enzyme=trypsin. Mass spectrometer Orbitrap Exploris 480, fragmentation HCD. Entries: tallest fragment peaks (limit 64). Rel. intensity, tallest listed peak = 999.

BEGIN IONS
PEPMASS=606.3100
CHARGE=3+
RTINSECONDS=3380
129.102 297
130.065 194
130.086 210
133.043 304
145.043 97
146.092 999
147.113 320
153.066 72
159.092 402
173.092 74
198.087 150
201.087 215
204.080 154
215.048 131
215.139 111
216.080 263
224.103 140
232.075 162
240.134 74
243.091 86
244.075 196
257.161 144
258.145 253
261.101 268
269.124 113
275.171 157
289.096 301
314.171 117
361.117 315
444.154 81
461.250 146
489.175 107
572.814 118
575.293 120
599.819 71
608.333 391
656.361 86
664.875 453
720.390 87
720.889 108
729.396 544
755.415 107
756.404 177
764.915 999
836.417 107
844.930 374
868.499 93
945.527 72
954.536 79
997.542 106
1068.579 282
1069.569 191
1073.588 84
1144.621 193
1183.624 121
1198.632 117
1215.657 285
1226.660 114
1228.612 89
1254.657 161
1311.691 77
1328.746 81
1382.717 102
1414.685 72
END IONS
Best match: (cam)-AC(cam)AEIAAQRTINWQK (80%)
Fragment matches: 764.92 [y13^2+], 729.40 [y12^2+], 664.88 [y11^2+], 159.09 [imm. W], 608.33 [y10^2+], 844.93 [y14^2+], 147.11 [y1], 361.12 [int C(cam)AE], 133.04 [imm. C(cam)], 289.10 [b2], 129.10 [y1-H2O], 1215.66 [y10], 261.10 [a2], 258.15 [y2-NH3], 201.09 [int AE], 130.09 [y1-NH3], 1144.62 [y9], 756.40 [y13-NH3^2+], 232.08 [int C(cam)A], 275.17 [y2], 204.08 [int C(cam)A-CO], 461.25 [y3], 257.16 [y2-H2O], 575.29 [y4], 572.81 [y9^2+], 314.17 [int AEI], 1198.63 [y10-NH3], 215.14 [int TI], 720.89 [y12-NH3^2+], 836.42 [y14-NH3^2+], 489.18 [b4], 720.39 [y12-H2O^2+], 656.36 [y11-NH3^2+], 1073.59 [y8], 1328.75 [y11], 173.09 [int AE-CO], 945.53 [y7], 599.82 [y10-NH3^2+]